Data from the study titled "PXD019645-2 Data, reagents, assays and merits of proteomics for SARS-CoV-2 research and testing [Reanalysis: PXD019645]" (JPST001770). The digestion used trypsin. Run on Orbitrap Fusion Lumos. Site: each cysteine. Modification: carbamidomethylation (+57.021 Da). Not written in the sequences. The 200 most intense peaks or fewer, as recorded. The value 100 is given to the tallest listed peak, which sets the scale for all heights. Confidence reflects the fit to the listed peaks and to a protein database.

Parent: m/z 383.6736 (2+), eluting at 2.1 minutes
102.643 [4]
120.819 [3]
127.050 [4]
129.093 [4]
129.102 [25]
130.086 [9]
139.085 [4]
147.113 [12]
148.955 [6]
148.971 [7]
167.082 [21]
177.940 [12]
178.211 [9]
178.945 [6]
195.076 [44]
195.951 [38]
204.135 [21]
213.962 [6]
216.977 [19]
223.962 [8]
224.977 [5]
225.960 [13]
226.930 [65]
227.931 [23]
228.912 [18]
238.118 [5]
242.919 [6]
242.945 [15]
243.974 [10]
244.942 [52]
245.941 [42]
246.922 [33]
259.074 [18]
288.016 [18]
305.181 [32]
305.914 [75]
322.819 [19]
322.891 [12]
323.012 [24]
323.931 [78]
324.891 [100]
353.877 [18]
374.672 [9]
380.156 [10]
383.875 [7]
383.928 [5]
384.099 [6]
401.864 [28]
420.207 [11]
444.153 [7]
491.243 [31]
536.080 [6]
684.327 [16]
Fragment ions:
y3	305.18
y5	491.24
y1-H2O	129.10
y2	204.14
b2-NH3	259.07
y1	147.11
y4	420.21
parent-H2O^2+	374.67
y1-NH3	130.09
b4-H2O	444.15
Top hit: QM(ox)ADTGK
ID confidence: 0.90
Alternative assignments: n/a
Intensity explained: 16% | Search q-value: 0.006 | Neutral mass: 765.333 Da | Residues whose order the peaks leave open: Q1-M2